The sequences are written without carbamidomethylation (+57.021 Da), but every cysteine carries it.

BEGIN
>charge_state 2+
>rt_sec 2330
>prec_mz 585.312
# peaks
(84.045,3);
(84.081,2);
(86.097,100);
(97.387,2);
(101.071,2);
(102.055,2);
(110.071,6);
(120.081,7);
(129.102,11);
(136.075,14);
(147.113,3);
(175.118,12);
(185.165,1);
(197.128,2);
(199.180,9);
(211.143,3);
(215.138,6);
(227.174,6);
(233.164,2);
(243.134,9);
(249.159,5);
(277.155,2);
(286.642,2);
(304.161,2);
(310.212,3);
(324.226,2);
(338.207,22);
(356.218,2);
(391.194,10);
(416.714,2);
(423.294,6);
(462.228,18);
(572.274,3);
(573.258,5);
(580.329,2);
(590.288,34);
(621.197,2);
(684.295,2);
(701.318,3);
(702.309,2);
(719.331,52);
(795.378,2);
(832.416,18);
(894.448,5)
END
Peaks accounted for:
immonium L/I	86.097
y6	719.331
y5	590.288
b3	338.207
y4	462.228
y7	832.416
y1	175.118
y3	391.194
internal LE	243.134
internal LL-CO	199.180
internal LE-CO	215.138
internal LL	227.174
y5-NH3	573.258
a1	84.045
y6-H2O	701.318
y5-H2O	572.274
a3	310.212
y2	304.161
immonium Q	101.071
y5-H2O++	286.642
immonium E	102.055
y6-NH3	702.309
internal LLE	356.218
y7++	416.714
a2	197.128
b5	580.329
Match: [Gln->pyro-Glu]-QLLLEQASER
Estimated confidence: secure
Calculated monoisotopic mass: 1168.6088 Da; Intensity explained: 81%; Bonds covered: 7 of 9; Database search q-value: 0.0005; Measured neutral mass: 1168.609 Da; Stretches of unproven order: Q1-L3

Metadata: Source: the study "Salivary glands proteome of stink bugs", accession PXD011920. Recorded for this sample: material: salivary glands (mature females); extract: soluble protein, trypsin digest. The protease here was trypsin. MS instrument: Q Exactive Plus.